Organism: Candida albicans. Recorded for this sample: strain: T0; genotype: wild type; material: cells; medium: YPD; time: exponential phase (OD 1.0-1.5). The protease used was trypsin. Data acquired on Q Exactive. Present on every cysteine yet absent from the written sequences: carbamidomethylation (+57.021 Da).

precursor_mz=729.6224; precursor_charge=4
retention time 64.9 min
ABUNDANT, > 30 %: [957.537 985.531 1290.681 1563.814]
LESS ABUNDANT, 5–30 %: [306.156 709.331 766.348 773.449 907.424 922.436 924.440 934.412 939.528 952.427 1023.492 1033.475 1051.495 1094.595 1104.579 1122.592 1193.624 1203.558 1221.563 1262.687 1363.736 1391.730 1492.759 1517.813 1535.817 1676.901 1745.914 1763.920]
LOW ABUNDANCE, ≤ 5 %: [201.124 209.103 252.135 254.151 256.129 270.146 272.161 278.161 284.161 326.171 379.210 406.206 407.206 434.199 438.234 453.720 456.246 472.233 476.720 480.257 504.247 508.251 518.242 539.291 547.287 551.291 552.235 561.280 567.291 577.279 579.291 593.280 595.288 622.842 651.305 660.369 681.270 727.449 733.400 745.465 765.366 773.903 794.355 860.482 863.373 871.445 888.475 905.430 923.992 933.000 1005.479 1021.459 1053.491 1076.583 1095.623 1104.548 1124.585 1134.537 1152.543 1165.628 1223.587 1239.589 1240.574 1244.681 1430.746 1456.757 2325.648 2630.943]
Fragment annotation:
434.199 → y4
547.287 → y5 +L
660.369 → y6 +L
773.449 → y7 +L
888.475 → y8 +D
985.531 → y9 +P
1122.592 → y10 +H
1193.624 → y11 +A
1290.681 → y12 +P
1391.730 → y13 +T
1492.759 → y14 +T
1563.814 → y15 +A
1676.901 → y16 +L
1763.920 → y17 +S
933.000 → y18++ +T
272.161 → b3 +GTL
595.288 → b6 +EGH
709.331 → b7 +N
766.348 → b8 +G
952.427 → b9 +W
476.720 → b9++
1051.495 → b10 +V
1152.543 → b11 +T
1239.589 → b12 +S
871.445 → y8-NH3
1104.579 → y10-H2O
773.903 → y15-NH3++
1745.914 → y17-H2O
923.992 → y18-H2O++
254.151 → b3-H2O
577.279 → b6-H2O
934.412 → b9-H2O
1033.475 → b10-H2O
1134.537 → b11-H2O
1221.563 → b12-H2O
567.291 → a6
201.124 → internal VT
209.103 → internal AH
252.135 → internal TPA-H2O
270.146 → internal TPA
306.156 → internal PAH
326.171 → internal PDL
407.206 → internal TPAH
Best match: GTLEGHNGWVTSLATTPAHPDLLLS[Formyl]GSR, 0.45; or GTLEGHNGWVTSLATTPAHPDLLLSGS[Formyl]R, 0.45
The peaks do not settle the modification site.
Protein: Small ribosomal subunit protein RACK1 (ASC1, P83774) | Residues: 11-38 | Organism: Candida albicans